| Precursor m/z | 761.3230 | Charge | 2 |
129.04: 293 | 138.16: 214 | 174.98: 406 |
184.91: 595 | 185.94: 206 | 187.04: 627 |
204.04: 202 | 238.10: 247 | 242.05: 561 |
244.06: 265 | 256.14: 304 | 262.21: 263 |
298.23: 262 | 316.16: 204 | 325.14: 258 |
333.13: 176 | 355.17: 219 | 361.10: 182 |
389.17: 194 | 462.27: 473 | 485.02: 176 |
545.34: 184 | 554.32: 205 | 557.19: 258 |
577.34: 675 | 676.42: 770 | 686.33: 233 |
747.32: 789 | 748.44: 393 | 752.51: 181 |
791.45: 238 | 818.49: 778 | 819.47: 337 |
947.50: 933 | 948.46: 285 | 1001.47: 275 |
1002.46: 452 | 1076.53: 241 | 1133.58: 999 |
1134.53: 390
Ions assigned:
262.21	y2
333.13	y3
462.27	y4
577.34	y5
676.42	y6
747.32	y7
818.49	y8
947.50	y9
1076.53	y10
1133.58	y11
389.17	b4
316.16	y3-NH3
242.05	b3-H2O
557.19	b6-H2O
686.33	b7-H2O
361.10	a4
174.98	a2 or y1
752.51	precursor-H2O 2+
748.44	y7 M+1
819.47	y8 M+1
948.46	y9 M+1
1134.53	y11 M+1
Likeliest peptide: DSGEGEEAAVDEASR
How sure: 99%
PTMs: none
Calculated mass: 1520.6227 Da
Matched intensity: 65%
Bond coverage: 10 of 14
Observed mass: 1520.631 Da

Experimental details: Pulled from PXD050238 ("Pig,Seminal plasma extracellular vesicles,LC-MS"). In terms of species, the sample is from Sus scrofa domesticus. Sample conditions: strain: Yorkshire; material: seminal plasma extracellular vesicles; extract: ultracentrifugation-isolated vesicles, urea lysis, FASP trypsin digest. Digestion enzyme: trypsin. For these measurements the instrument was Orbitrap Fusion and fragmentation was done by HCD. Fragment masses are of low resolution, good to about 0.5 m/z.